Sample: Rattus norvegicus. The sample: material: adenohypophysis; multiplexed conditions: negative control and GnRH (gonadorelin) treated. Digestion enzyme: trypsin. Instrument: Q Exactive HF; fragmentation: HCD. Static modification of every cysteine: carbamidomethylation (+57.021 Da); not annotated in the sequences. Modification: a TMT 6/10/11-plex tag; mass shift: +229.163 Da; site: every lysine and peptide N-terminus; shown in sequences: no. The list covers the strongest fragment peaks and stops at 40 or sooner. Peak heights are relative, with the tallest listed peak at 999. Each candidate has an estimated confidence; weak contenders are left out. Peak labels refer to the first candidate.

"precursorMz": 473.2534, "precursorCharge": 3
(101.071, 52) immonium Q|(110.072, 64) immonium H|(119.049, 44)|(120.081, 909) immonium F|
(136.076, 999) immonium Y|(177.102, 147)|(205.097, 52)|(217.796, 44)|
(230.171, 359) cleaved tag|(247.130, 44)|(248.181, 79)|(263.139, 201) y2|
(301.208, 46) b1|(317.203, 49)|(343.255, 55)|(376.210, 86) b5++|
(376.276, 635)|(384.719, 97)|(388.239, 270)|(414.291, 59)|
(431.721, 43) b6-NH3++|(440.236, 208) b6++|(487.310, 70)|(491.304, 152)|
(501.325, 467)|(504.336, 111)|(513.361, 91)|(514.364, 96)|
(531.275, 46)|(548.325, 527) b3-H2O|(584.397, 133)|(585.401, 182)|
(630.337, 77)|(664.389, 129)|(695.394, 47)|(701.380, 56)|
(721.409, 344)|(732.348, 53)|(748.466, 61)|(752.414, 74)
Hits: {"AHQANQLYPF": "35%"}